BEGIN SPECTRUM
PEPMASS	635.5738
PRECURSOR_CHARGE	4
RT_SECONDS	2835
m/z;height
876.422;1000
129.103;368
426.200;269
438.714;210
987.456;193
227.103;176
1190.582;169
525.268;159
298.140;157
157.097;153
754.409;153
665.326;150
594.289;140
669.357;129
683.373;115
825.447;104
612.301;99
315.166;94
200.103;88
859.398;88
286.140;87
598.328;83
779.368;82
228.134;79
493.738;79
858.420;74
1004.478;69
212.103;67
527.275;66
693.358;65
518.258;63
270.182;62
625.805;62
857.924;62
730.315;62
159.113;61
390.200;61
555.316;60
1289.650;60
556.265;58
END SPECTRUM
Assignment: GVLGDLQAAPEAQVSVQPNFQQDK [firm, 99%]
Elemental formula: C110H175N31O38; Mass error: -2.1 ppm; Bonds covered: 14 of 23; Source protein: Prostaglandin-H2 D-isomerase (PTGDS, P41222); Protein positions: 15-38; Protein's organism: Homo sapiens; Measured neutral mass: 2538.266 Da; Residues the ladder does not order: G1-V2, G4-L6, P10-Q13, S15-V16, Q22-K24
Peak annotations:
876.42 → y7
129.10 → a2
426.20 → PEAQ internal
438.71 → y7^2
987.46 → y8-NH3
227.10 → PE internal
1190.58 → y10
525.27 → PEAQV internal
298.14 → APE internal
157.10 → b2
754.41 → b8
665.33 → y5
683.37 → b7
825.45 → b9
612.30 → PEAQVS internal
315.17 → QVS internal
200.10 → QA internal
859.40 → y7-NH3
286.14 → LGD internal
779.37 → y6
228.13 → QV internal
493.74 → y8-H2O^2
858.42 → y15^2 13C
1004.48 → y8
212.10 → PN internal
518.26 → y4
270.18 → b3
857.92 → y15^2
730.32 → PNFQQD internal
390.20 → y3
555.32 → b6
1289.65 → y11

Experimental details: Sample: Homo sapiens. The fragmentation method was HCD.